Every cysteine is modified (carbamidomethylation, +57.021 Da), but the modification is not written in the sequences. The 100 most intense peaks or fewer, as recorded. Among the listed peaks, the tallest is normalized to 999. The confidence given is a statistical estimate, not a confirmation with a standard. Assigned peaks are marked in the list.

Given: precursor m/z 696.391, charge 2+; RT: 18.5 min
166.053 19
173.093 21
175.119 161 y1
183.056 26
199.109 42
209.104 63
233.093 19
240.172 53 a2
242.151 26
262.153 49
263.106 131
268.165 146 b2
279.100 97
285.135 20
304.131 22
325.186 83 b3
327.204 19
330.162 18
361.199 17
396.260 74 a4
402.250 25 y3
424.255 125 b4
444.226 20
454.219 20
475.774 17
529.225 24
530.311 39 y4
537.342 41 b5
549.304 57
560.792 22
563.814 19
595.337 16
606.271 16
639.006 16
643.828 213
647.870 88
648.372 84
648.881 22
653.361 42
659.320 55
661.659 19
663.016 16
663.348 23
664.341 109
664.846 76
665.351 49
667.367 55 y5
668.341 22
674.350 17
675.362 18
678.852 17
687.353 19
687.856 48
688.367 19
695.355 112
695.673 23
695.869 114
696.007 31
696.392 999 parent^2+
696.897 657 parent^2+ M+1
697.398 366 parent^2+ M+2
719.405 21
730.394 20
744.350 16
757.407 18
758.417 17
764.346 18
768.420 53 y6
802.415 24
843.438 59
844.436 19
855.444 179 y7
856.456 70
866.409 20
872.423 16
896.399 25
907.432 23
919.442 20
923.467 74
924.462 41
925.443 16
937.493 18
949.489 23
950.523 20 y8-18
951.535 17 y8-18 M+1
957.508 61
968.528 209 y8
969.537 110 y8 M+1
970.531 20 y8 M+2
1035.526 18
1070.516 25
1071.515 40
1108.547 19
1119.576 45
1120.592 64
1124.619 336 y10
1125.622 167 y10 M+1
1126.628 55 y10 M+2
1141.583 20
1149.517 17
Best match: [+42.0106]-PKGVLSTHQNIR
ID confidence: fairly high, 95%
Molecular formula: C60H102N20O18
Share of listed intensity explained: 58%
Protein: Malonate--CoA ligase ACSF3, mitochondrial (ACSF3, Q4G176)
Species: Homo sapiens
Order not fixed by the main ion series: P1-K2, N10-I11

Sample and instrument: The specimen is from Homo sapiens. Recorded for this sample: run type: fraction series; strain: Jurkat; material: cell lysate; extract: ubiquitinated peptides (COFRADIC enrichment); method: Q Exactive. Protein cleavage by trypsin. The experiment used HCD for fragmentation.